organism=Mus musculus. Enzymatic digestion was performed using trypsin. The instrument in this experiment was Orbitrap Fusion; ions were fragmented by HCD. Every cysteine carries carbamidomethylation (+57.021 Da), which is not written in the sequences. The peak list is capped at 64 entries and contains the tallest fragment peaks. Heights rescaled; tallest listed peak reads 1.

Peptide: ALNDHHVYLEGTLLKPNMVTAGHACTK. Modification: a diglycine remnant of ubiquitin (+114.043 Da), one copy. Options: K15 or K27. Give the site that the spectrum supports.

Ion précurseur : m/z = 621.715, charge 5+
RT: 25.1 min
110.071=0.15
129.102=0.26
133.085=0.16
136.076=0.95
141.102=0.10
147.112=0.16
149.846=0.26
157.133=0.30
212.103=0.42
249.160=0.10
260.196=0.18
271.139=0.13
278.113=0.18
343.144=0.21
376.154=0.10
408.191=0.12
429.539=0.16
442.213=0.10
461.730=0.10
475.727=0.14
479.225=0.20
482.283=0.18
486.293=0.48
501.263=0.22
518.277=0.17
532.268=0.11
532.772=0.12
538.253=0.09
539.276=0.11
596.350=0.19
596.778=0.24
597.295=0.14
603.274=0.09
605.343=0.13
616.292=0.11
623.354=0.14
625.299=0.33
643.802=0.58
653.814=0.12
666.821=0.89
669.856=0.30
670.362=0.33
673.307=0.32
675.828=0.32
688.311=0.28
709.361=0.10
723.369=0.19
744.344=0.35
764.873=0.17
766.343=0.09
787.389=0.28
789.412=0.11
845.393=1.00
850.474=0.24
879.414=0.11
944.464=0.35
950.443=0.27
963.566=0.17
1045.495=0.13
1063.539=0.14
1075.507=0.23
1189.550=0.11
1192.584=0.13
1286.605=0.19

The evidence from y12++ at 643.802, y8+ at 845.393 and y9+ at 944.464 fits K15 and not K27. The modification sits at K15, so the peptide is ALNDHHVYLEGTLLK[+114.0429]PNMVTAGHACTK.

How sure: confident
Fragment annotation: [(110.071, "imm H"), (129.102, "y1-H2O+"), (136.076, "imm Y"), (147.112, "y1+"), (157.133, "a2+"), (212.103, "PN internal"), (343.144, "PNM internal"), (408.191, "y3+"), (429.539, "y12+++"), (442.213, "PNMV internal"), (475.727, "b8++"), (479.225, "y4+"), (532.268, "b9++"), (532.772, "b9++ isotope"), (538.253, "y10++"), (616.292, "y5+"), (625.299, "b11++"), (643.802, "y12++"), (666.821, "b12-H2O++"), (673.307, "y6+"), (675.828, "b12++"), (688.311, "b6+"), (723.369, "b13-H2O++"), (744.344, "y7+"), (764.873, "y13++"), (787.389, "b7+"), (845.393, "y8+"), (944.464, "y9+"), (950.443, "b8+"), (1063.539, "b9+"), (1075.507, "y10+"), (1189.550, "y11+"), (1192.584, "b10+"), (1286.605, "y12+")]